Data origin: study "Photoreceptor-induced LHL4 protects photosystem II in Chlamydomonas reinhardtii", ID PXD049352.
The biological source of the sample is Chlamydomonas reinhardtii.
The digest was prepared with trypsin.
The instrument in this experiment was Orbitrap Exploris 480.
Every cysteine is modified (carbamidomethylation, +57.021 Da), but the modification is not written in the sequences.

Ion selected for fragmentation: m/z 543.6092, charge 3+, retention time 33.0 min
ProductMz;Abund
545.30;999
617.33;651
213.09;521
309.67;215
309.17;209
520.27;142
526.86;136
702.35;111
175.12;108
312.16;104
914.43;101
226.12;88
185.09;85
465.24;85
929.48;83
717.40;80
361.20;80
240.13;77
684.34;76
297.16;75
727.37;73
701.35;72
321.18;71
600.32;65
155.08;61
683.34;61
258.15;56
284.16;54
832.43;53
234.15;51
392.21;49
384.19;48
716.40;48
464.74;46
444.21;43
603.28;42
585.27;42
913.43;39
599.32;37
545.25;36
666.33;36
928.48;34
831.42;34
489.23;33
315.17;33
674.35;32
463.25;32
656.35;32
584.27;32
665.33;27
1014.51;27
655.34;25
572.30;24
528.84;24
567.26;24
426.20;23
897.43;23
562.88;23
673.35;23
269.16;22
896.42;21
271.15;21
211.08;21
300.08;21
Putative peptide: EKEASGVPDVPGAASSK (99%)
Calculated mass: 1627.8053 Da | Error: +0.3 ppm | Intensity explained: 39% | Bond coverage: 11 of 16 | Measured neutral mass: 1627.806 Da | Residues whose order the peaks leave open: E1-K2, E3-S5, G6-V7, S16-K17
Fragment assignments:
- b3-H2O++, 185.09
- int. PGA, 226.12
- y2, 234.15
- b2-H2O, 240.13
- b2, 258.15
- int. PGAA, 297.16
- y7++, 309.17
- int. VPD, 312.16
- int. ASGV, 315.17
- y3, 321.18
- int. PGAAS, 384.19
- y4, 392.21
- y5, 463.25
- y10++, 464.74
- y6, 520.27
- b5, 545.25
- b6-H2O, 584.27
- y7-H2O, 599.32
- y7, 617.33
- a7, 673.35
- b7-H2O, 683.34
- b7, 701.35
- y8, 716.40
- y9, 831.42
- b9, 913.43
- y10, 928.48